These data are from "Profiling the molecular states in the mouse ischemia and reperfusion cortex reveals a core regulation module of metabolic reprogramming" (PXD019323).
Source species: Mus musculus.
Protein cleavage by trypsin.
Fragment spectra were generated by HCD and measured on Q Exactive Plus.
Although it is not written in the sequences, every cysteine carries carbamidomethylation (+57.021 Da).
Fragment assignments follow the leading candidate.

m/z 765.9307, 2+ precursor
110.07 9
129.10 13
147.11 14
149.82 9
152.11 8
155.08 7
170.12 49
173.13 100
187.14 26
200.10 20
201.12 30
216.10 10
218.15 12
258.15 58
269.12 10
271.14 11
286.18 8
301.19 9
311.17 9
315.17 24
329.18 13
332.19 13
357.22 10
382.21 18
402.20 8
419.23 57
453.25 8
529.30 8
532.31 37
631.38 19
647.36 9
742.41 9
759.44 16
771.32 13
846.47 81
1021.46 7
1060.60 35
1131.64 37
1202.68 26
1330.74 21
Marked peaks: 147.11 [y1], 218.15 [y2], 332.19 [y3], 419.23 [y4], 532.31 [y5], 631.38 [y6], 759.44 [y7], 846.47 [y8], 1060.60 [y9], 1131.64 [y10], 1202.68 [y11], 1330.74 [y13], 201.12 [b2], 258.15 [b3], 329.18 [b4], 129.10 [y1-H2O], 315.17 [y3-NH3], 402.20 [y4-NH3], 742.41 [y7-NH3], 311.17 [b4-H2O], 382.21 [b5-H2O], 453.25 [b6-H2O], 173.13 [a2], 301.19 [a4], 200.10 [internal-GAA], 216.10 [internal-SQ], 271.14 [internal-GAAA], 286.18 [internal-AK[hydroxyisobutyryl]], 357.22 [internal-AAK[hydroxyisobutyryl]], 529.30 [internal-K[hydroxyisobutyryl]SQV]
Match: SIGAAAK[hydroxyisobutyryl]SQVISNAK
Confidence: high
Alternative assignments: none in contention
Modifications: hydroxyisobutyrylation on K7
Molecular formula: C65H115N19O23
Explained intensity: 83%
Bonds covered: 13 of 14
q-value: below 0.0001
Neutral mass: 1529.847 Da
Order taken from the database: S1-I2